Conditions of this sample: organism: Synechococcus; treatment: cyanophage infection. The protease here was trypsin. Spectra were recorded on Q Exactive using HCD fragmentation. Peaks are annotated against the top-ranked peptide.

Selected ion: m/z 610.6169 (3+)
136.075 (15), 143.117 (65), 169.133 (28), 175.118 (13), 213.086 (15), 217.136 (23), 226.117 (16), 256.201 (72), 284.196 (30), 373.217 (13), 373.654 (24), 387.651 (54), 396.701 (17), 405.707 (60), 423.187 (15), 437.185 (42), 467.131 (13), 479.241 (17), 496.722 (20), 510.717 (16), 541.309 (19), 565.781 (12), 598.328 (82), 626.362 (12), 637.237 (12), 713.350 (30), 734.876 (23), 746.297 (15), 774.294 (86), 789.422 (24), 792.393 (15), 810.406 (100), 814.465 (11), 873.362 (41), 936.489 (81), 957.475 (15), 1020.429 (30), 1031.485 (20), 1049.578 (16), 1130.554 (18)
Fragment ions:
175.118  y1
213.086  internal PD
226.117  internal GPA
373.217  y3
387.651  b7++
396.701  y8-H2O++
405.707  y8++
437.185  b8++
467.131  b4
479.241  y9++
510.717  b9++
541.309  y5
598.328  y6
637.237  b6
713.350  y7
746.297  a7
774.294  b7
792.393  y8-H2O
810.406  y8
873.362  b8
957.475  y9
1020.429  b9
Likeliest peptide: C(+39.99)DAHLGHVFPDGPAPTR
Match confidence: favoured
Observed mass: 1828.829 Da